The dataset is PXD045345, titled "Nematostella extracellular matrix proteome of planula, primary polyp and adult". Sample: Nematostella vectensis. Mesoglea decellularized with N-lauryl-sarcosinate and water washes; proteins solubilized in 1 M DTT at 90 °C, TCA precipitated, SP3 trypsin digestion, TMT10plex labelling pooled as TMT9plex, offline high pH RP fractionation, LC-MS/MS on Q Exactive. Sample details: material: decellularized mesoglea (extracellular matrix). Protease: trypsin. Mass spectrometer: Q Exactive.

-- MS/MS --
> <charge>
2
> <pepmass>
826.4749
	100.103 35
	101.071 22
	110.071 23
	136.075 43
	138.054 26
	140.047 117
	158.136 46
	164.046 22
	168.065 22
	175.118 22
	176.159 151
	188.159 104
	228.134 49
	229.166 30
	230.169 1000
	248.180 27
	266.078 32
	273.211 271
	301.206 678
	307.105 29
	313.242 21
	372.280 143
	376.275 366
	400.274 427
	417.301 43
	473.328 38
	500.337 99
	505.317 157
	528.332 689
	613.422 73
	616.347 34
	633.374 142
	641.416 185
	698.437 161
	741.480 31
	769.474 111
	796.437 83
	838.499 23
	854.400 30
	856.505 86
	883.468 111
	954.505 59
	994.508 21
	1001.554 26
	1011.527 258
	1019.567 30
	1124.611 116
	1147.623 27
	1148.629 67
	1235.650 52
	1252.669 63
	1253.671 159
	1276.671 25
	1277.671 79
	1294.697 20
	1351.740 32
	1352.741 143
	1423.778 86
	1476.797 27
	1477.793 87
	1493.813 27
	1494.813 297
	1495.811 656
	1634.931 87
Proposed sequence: [+229.1629]-AVQIGASYQEK[+229.1629] [0.99]
Calculated mass: 1650.9347 Da
Matched intensity: 69%
Backbone bonds with an ion: 10 of 10
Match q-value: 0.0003
Species: Nematostella vectensis
Precursor neutral mass: 1650.935 Da
Residues whose order the peaks leave open: none
Peak annotations: 376.28 = y1 | 505.32 = y2 | 633.37 = y3 | 796.44 = y4 | 883.47 = y5 | 954.51 = y6 | 1011.53 = y7 | 1124.61 = y8 | 1252.67 = y9 | 1351.74 = y10 | 301.21 = b1 | 400.27 = b2 | 528.33 = b3 | 641.42 = b4 | 698.44 = b5 | 769.47 = b6 | 856.51 = b7 | 1019.57 = b8 | 1147.62 = b9 | 1276.67 = b10 | 616.35 = y3-NH3 | 994.51 = y7-NH3 | 1235.65 = y9-NH3 | 838.50 = b7-H2O | 1001.55 = b8-H2O | 273.21 = a1 | 372.28 = a2 | 500.34 = a3 | 613.42 = a4 | 741.48 = a6 | 228.13 = internal VQ | 101.07 = immonium Q | 136.08 = immonium Y | 230.17 = whole tag